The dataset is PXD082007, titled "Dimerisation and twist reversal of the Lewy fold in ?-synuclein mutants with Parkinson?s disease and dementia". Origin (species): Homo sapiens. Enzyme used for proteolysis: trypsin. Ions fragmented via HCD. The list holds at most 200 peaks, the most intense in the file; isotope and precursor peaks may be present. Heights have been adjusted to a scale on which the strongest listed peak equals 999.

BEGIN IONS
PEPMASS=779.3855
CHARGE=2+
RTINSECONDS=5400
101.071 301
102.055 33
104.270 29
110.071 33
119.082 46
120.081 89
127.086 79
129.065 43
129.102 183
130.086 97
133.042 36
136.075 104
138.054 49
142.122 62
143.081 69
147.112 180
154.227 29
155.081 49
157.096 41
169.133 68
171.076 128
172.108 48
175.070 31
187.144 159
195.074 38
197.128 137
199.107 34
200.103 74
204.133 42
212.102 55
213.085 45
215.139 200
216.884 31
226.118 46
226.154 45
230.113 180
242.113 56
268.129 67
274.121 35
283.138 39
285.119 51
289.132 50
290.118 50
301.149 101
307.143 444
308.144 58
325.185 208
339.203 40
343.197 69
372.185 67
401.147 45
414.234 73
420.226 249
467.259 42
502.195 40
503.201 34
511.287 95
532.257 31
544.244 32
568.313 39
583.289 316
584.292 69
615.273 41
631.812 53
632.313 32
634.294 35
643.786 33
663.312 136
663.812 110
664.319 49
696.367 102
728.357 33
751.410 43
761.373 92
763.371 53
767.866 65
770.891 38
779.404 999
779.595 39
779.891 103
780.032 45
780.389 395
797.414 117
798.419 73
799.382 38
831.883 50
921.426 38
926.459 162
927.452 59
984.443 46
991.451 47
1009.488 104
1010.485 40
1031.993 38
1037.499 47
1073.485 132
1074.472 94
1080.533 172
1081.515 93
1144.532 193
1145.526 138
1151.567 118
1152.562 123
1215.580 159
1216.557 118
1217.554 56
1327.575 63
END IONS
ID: ITQAAM(ox)ETIYLC(cam)K
Match probability: 0.99
Mods: oxidation on M6 and carbamidomethylation on C12 | Formula: C67H112N16O22S2 | Theoretical neutral mass: 1556.7579 Da | Mass error: -0.9 ppm | Precursor neutral mass: 1556.756 Da | Order not fixed by the main ion series: I1-T2
Peaks accounted for:
ion	m/z
imm Q	101.07
imm E	102.06
y1-H2O	129.10
y1-NH3	130.09
imm C(cam)	133.04
imm Y	136.08
internal AA	143.08
y1	147.11
internal QA-CO	172.11
a2	187.14
b2-H2O	197.13
internal QA	200.10
internal TQ-H2O	212.10
b2	215.14
internal TQ	230.11
internal LC(cam)	274.12
internal TQA-H2O	283.14
y2-H2O	289.13
y2-NH3	290.12
internal TQA	301.15
y2	307.14
y2 M+1	308.14
b3-H2O	325.19
b3	343.20
internal TQAA	372.19
b4	414.23
y3	420.23
b5-H2O	467.26
y4	583.29
y4 M+1	584.29
b6-NH3	615.27
y11-H2O++	663.31
y11-H2O++ M+1	663.81
y11-H2O++ M+2	664.32
y5	696.37
y6	797.41
y6 M+1	798.42
y7	926.46
y8	1073.49
y9-CH4SO	1080.53
y9	1144.53
y9 M+1	1145.53
y10-CH4SO	1151.57
y10-CH4SO M+1	1152.56
y10	1215.58